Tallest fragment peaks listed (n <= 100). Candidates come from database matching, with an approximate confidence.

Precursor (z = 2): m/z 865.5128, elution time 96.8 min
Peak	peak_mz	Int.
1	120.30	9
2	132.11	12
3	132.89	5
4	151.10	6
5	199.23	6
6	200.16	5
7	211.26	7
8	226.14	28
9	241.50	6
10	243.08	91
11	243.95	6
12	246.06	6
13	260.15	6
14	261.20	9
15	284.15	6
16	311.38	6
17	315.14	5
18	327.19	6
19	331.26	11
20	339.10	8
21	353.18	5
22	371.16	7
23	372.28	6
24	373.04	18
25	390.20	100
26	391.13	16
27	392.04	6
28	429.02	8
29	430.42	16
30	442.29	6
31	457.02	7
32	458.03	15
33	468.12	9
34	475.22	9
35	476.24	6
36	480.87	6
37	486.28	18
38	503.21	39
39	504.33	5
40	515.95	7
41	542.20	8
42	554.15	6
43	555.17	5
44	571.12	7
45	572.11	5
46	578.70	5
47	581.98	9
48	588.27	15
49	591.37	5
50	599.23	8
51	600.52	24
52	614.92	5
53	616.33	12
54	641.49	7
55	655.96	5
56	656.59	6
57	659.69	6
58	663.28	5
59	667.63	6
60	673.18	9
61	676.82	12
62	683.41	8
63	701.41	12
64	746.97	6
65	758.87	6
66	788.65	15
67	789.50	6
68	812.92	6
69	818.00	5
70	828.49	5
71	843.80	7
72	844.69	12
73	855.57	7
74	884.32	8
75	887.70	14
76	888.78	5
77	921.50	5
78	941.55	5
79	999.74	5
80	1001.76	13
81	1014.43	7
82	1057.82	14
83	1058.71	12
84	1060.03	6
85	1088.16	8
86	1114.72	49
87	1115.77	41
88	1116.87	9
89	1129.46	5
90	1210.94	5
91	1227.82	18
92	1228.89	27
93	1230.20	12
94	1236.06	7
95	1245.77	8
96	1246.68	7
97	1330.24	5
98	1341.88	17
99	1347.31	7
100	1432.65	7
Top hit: NQFLIGGLVSTGIVALK (prob. 0.99)
PTMs: none; Theoretical neutral mass: 1729.0138 Da; Precursor error: -1.6 ppm; Backbone bonds with an ion: 12 of 16; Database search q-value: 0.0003
Identified fragments:
120.30  immonium F
226.14  b2-NH3
243.08  b2
260.15  y2
331.26  y3
373.04  b3-NH3
390.20  b3
391.13  b3 isotope
430.42  y4
475.22  a4
486.28  b4-NH3
503.21  b4
504.33  b4 isotope
588.27  a5
600.52  y6
616.33  b5
656.59  b6-NH3
701.41  y7
788.65  y8
789.50  y8 isotope
887.70  y9
888.78  y9 isotope
1057.82  y11
1114.72  y12
1115.77  y12 isotope
1227.82  y13

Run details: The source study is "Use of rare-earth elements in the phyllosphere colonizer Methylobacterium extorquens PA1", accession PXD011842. The sample under study is from Methylorubrum extorquens PA1. Sample conditions: strain: PA1; material: bacterial cells. For digestion, trypsin was used. Instrument: Orbitrap Fusion, HCD. Expect fragment mass errors of up to 0.5 m/z.